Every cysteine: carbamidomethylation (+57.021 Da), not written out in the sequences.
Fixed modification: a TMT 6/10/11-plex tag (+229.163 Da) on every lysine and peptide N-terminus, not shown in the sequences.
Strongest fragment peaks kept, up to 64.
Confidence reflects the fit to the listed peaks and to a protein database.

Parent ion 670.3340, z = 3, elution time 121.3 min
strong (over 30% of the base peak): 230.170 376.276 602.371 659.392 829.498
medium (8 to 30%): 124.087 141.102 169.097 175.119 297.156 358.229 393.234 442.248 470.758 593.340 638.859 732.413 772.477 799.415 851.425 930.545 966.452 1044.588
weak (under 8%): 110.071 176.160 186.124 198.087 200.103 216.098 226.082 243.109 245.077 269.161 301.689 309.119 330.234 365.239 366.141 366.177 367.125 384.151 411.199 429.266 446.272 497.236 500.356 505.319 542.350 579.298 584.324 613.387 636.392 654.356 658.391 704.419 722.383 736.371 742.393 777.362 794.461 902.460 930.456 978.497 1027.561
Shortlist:
1. QPEGTGMIDEEFTVAR - 0.99
Modifications: only the fixed ones; Share of listed intensity explained: 24%; Backbone bonds with an ion: 11 of 15; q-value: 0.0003; Measured neutral mass: 2007.980 Da; Order not fixed by the main ion series: P2-E3, G4-T5, T13-A15
Peak identities: y1 at 175.119; intact tag at 230.170; a1 at 330.234; b1 at 358.229; y4 at 446.272; b3 at 584.324; y5 at 593.340; y6 at 722.383; b5 at 742.393; b6 at 799.415; y7 at 851.425; a7 at 902.460; b7 at 930.456; y8 at 966.452
Probably mixed in: TFEELEHVSAPYK (3+), giving y1 at 376.276; y3 at 636.392; b4 at 736.371; y5 at 794.461; b6 at 978.497

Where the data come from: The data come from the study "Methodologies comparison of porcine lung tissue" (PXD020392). organism=Sus scrofa domesticus. Sample conditions: material: lung tissue; tmt mix: control and hydrogen sulfide inhalation lung samples; fraction: fraction 4. The enzyme used for digestion was trypsin. Mass spectrometer: Orbitrap Fusion Lumos. Fragmentation method: HCD.